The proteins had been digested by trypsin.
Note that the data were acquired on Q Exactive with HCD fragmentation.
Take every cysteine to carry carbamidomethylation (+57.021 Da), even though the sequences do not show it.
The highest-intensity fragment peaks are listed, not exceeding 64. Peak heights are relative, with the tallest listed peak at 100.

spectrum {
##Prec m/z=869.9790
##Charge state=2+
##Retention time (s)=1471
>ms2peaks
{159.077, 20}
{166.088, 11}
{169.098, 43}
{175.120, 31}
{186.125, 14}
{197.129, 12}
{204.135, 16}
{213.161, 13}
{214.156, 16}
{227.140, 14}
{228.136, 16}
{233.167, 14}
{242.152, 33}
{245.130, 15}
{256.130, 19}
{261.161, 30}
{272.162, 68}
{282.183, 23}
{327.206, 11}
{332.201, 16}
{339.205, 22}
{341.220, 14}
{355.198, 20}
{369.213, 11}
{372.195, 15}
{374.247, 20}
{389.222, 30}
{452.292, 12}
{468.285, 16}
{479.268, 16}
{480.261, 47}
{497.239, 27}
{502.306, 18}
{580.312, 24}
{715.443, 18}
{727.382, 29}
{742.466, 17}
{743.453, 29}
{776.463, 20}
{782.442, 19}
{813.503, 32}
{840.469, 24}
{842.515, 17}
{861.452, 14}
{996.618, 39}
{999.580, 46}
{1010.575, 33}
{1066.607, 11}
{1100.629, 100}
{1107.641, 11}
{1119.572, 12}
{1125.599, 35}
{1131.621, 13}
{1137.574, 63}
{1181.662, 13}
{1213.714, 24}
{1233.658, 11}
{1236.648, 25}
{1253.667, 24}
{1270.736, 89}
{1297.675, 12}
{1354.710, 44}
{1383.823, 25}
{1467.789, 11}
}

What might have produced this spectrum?
SALLTQDGLLFTFGAGK
Est. probability: 99%
Also possible: none in contention

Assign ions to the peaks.
159.077: b2, 186.125: y2-H2O, 204.135: y2, 272.162: b3, 374.247: int(LLF), 468.285: b5-H2O, 479.268: y5, 580.312: y6, 727.382: y7, 840.469: y8, 1010.575: y10, 1125.599: y11, 1253.667: y12, 1354.710: y13, 1467.789: y14